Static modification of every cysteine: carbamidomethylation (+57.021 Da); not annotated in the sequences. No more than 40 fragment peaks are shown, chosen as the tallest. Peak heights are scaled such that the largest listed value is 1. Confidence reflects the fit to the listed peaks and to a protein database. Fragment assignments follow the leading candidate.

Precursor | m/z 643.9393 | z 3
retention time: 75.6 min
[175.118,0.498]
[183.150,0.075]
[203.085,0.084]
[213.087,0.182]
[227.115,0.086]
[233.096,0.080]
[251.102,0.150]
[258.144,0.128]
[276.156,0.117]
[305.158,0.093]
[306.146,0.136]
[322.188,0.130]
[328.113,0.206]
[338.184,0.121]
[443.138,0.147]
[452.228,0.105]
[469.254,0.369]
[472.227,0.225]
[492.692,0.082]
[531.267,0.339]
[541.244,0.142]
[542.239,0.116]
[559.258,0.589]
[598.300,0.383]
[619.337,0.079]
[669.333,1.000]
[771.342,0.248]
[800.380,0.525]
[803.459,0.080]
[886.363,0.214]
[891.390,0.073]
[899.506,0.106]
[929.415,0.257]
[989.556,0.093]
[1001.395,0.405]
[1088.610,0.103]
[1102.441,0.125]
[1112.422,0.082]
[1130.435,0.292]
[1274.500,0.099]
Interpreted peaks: y1 +R 175.118, y2 +F 322.188, y3 +F 469.254, y4 +E 598.300, y5 +A 669.333, y6 +M 800.380, y7 +E 929.415, y10 +DDD 1274.500, b5 472.227, b6 +S 559.258, b8 +PD 771.342, b9 +D 886.363, b10 +D 1001.395, b11 +E 1130.435, y2-NH3 305.158, y3-NH3 452.228, b2-NH3 227.115, b6-H2O 541.244, b6-NH3 542.239, b10-NH3++ 492.692, b11-H2O 1112.422, a6 531.267, a11 1102.441, MA internal 203.085, PD internal 213.087, PDD internal 328.113, PDDD internal 443.138
Ranking:
1. SRGGNSPDDDEMAEFFR, probability 0.99
Monoisotopic mass: 1928.7959 Da
Precursor mass error: +0.1 ppm
Matched intensity: 84%
Bonds covered: 12 of 16
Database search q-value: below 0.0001
Species: Cupriavidus metallidurans

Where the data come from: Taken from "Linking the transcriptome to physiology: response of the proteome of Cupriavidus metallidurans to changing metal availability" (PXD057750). The sample derives from Cupriavidus metallidurans CH34. The sample: medium: Tris-buffered mineral salt medium with sodium gluconate. The enzyme used for digestion was trypsin. Recorded with HCD fragmentation (instrument: Orbitrap Exploris 480).